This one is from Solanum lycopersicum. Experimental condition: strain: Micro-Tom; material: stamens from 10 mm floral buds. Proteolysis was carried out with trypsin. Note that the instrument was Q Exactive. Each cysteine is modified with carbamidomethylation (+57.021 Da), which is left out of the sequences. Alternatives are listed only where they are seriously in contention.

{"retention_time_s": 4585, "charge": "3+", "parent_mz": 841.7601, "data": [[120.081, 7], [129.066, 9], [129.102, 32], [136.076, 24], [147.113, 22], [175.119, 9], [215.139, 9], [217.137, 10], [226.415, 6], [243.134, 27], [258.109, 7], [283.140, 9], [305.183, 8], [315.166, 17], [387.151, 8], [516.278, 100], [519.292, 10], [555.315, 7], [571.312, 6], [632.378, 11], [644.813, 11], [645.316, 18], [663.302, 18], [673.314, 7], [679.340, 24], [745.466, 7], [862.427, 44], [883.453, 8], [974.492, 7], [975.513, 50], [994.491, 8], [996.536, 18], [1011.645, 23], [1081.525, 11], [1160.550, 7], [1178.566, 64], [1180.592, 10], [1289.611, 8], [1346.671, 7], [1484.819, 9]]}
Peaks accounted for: 516.278 y5 | 1178.566 y11 | 975.513 b9 | 862.427 b8 | 129.102 y1-H2O | 243.134 LE internal | 136.076 immonium Y | 679.340 y6 | 147.113 y1 | 645.316 y12-NH3 2+ | 663.302 PSSDLY internal | 644.813 y12-H2O 2+ | 1081.525 y10 | 215.139 LE-CO internal | 129.066 GA internal | 283.140 PNA internal | 994.491 y9 | 305.183 y3 | 1289.611 y12-NH3 | 387.151 PSSD internal | 258.109 EQ internal | 1160.550 y11-H2O | 571.312 b5
Candidates, best first:
* DDIKVYGAILEQPSSDLYPNASK - 0.90
Matched intensity: 75%; Cleavages seen: 10 of 22; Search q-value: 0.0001; Protein's organism: Solanum lycopersicum; Observed mass: 2522.258 Da